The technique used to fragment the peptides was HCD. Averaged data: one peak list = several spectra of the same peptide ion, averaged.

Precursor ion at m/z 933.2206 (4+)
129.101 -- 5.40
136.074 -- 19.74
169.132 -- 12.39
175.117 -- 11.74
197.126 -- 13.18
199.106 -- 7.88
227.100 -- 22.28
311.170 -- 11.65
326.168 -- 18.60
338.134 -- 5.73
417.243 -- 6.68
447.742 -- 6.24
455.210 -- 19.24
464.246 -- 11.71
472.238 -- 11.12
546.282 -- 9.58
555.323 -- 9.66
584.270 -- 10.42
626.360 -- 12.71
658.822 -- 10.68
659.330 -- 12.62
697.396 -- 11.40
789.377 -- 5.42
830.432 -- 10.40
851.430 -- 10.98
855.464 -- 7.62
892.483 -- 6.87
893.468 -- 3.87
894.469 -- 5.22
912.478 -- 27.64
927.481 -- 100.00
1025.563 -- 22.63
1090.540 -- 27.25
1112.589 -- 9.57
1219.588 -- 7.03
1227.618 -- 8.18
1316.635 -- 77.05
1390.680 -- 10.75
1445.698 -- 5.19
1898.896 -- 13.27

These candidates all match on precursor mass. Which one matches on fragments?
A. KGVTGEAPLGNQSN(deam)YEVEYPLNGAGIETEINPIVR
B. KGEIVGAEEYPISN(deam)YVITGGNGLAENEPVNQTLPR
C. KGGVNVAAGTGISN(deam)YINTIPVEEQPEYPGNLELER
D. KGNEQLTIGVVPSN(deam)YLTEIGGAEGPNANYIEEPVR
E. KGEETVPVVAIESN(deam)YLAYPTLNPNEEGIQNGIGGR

Option C. Count of matched b and y ions: 2 for A, 1 for B, 20 for C, 3 for D and 2 for E.

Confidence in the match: highly likely, 95%
Ions assigned: 136.074 is imm. Y, 169.132 is int(PV-CO), 175.117 is y1, 197.126 is int(PV), 199.106 is int(PE-CO), 227.100 is int(PE), 326.168 is int(PVE), 417.243 is y3, 447.742 is b11-H2O++, 455.210 is int(PVEE), 464.246 is y8++, 546.282 is y4, 555.323 is b6, 626.360 is b7, 658.822 is y11++, 659.330 is y11++ isotope, 697.396 is b8, 830.432 is y7, 851.430 is b18-NH3++, 855.464 is b10, 894.469 is b11-H2O, 912.478 is b11, 927.481 is y8, 1025.563 is b12, 1090.540 is y9, 1112.589 is b13, 1219.588 is y10, 1227.618 is b14, 1316.635 is y11, 1390.680 is b15, 1898.896 is y16